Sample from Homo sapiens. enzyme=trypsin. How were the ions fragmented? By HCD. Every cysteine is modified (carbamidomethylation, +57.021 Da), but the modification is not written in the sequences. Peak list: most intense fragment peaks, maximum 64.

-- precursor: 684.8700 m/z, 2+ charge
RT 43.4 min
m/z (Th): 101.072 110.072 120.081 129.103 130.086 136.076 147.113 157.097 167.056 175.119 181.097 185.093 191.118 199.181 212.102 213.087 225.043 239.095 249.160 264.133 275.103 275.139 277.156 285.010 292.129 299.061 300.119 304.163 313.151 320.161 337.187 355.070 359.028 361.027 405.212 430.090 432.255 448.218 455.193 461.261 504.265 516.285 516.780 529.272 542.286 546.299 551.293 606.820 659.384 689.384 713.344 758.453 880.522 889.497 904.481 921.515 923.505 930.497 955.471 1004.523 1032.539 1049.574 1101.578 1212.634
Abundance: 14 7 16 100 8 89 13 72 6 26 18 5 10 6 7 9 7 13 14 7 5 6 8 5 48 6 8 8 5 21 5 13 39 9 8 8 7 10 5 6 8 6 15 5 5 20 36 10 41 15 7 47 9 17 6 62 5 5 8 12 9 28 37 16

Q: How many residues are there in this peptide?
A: 10 residues in total.

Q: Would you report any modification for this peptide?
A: Yes. To report: carbamylation on the N-terminus.

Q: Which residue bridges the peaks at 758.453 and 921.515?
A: The gap amounts to 163.062; the matching residue is tyrosine (Y) at residue mass 163.063.

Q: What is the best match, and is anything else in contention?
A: [Carbamyl]-IYQYVINKER
Chance of being right: 0.99

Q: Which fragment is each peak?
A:
- 101.072: immonium Q
- 129.103: a1
- 136.076: immonium Y
- 157.097: b1
- 175.119: y1
- 264.133: internal YQ-CO
- 292.129: internal YQ
- 304.163: y2
- 320.161: b2
- 432.255: y3
- 448.218: b3
- 455.193: internal YQY
- 461.261: y7 2+
- 516.285: y8-H2O 2+
- 516.780: y8-NH3 2+
- 529.272: y4-NH3
- 546.299: y4
- 606.820: y9 2+
- 659.384: y5
- 758.453: y6
- 904.481: y7-NH3
- 921.515: y7
- 1032.539: y8-NH3
- 1049.574: y8
- 1212.634: y9

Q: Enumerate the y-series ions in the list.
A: y1, y2, y3, y4, y5, y6, y7, y8 and y9.

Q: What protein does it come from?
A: CTP synthase 1 (CTPS1, P17812), residues 93 to 102.

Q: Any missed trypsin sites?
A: Yes; the enzyme missed 1, after K8.